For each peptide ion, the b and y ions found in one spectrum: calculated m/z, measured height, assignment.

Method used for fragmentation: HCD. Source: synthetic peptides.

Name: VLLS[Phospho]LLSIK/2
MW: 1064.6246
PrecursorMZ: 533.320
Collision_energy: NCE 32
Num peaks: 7
147.113 400 y1
213.160 999 b2
260.197 260 y2
573.397 250 y5
740.395 470 y6
853.479 729 y7
966.564 140 y8

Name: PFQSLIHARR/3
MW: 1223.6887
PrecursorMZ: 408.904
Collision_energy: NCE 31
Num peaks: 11
175.119 310 y1
245.128 90 b2
270.162 30 y4^2
326.704 20 y5^2
383.246 30 y6^2
402.257 30 y3
426.762 260 y7^2
490.791 619 y8^2
539.316 60 y4
564.325 999 y9^2
852.516 20 y7

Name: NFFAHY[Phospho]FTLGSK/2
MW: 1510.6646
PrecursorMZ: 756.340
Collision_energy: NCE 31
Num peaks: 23
147.113 410 y1
234.145 290 y2
262.119 809 b2
291.166 899 y3
404.250 220 y4
409.187 609 b3
480.224 60 b4
505.298 170 y5
516.731 679 y8^2
552.250 410 y9^2
617.283 250 b5
625.784 999 y10^2
652.366 250 y6
699.318 470 y11^2
860.313 190 b6
895.396 609 y7
1007.381 160 b7
1032.455 799 y8
1103.492 779 y9
1108.429 230 b8
1221.513 180 b9
1250.561 480 y10
1278.534 150 b10

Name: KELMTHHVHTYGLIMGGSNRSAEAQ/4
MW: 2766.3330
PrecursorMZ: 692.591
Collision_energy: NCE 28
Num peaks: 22
147.076 839 y1
218.114 320 y2
347.156 40 y3
516.598 60 b13^3
557.285 100 b9^2
607.809 60 b10^2
689.340 100 b11^2
717.851 340 b12^2
774.393 999 b13^2
784.056 60 b21^3
807.735 140 b22^3
830.935 759 b14^2
837.406 60 y23^3
850.750 480 b23^3
862.401 100 y8
874.429 320 b24^3
877.435 60 b7
896.455 160 b15^2
919.423 80 y9
924.966 80 b16^2
976.444 360 y10
1107.485 120 y11

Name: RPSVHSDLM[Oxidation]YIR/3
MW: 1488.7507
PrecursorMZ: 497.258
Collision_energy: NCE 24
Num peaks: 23
175.119 238 y1
254.161 48 b2
288.203 48 y2
289.164 999 b5^2
332.680 476 b6^2
356.197 143 y5^2
390.193 999 b7^2
440.262 380 b4
446.735 476 b8^2
451.266 333 y3
457.226 238 y7^2
520.253 333 b9^2
525.755 333 y8^2
577.320 428 b5
598.302 380 y4
601.785 190 b10^2
618.806 48 y10^2
658.327 95 b11^2
667.332 190 y11^2
711.386 380 y5
779.379 95 b7
826.413 285 y6
913.445 523 y7

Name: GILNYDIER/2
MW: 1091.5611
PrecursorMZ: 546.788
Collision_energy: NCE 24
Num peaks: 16
171.113 539 b2
175.119 90 y1
284.197 330 b3
304.162 130 y2
348.172 20 y5^2
398.240 90 b4
405.193 40 y6^2
417.246 170 y3
461.735 839 y7^2
518.277 30 y8^2
532.273 500 y4
561.303 60 b5
676.330 10 b6
695.336 669 y5
809.379 999 y6
922.463 659 y7

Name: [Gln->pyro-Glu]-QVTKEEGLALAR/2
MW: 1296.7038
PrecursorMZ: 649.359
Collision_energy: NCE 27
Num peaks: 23
175.119 370 y1
211.108 20 b2
246.156 310 y2
312.155 110 b3
359.240 310 y3
430.277 529 y4
440.250 210 b4
493.785 879 y9^2
526.785 10 b10^2
543.361 170 y5
544.309 989 y10^2
569.293 689 b5
593.843 20 y11^2
600.383 999 y6
698.336 310 b6
729.425 939 y7
858.468 929 y8
868.441 70 b8
939.478 60 b9
986.563 80 y9
1052.562 50 b10
1087.611 20 y10
1123.599 40 b11

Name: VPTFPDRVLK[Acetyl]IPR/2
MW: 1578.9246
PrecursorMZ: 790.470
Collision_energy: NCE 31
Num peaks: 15
175.119 140 y1
197.128 130 b2
272.172 340 y2
298.176 80 b3
445.245 90 b4
462.311 999 y7^2
568.351 130 y9^2
598.345 270 b10^2
641.885 80 y10^2
657.324 90 b6
740.935 220 y12^2
767.514 240 y6
923.615 90 y7
1195.683 140 b10
1308.767 480 b11

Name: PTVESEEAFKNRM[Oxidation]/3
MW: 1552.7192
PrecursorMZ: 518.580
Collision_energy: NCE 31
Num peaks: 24
166.053 240 y1
199.108 450 b2
282.650 40 y4^2
298.176 50 b3
322.154 30 y2
356.184 100 y5^2
391.703 150 y6^2
436.197 250 y3
456.224 130 y7^2
514.251 30 b5
520.745 60 y8^2
564.261 470 y9^2
628.782 659 y10^2
643.293 60 b6
678.317 999 y11^2
711.361 190 y5
728.840 999 y12^2
772.336 70 b7
782.398 130 y6
843.373 30 b8
911.440 70 y7
1040.483 30 y8
1127.515 60 y9
1256.558 60 y10

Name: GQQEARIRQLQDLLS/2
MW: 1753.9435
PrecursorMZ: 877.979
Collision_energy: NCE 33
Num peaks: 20
186.087 50 b2
219.134 20 y2
314.146 20 b3
443.188 10 b4
470.260 40 b8^2
534.289 20 b9^2
590.831 20 b10^2
654.860 50 b11^2
656.888 120 y11^2
670.327 30 b6
712.374 999 b12^2
721.410 10 y12^2
768.916 110 b13^2
783.411 20 b7
785.439 10 y13^2
825.458 180 b14^2
849.468 10 y14^2
939.512 20 b8
972.547 20 y8
1085.631 20 y9

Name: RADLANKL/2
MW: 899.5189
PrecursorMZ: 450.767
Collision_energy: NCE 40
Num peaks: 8
132.102 40 y1
228.146 50 b2
260.197 100 y2
343.172 999 b3
456.257 669 b4
527.294 569 b5
641.337 370 b6
769.432 50 b7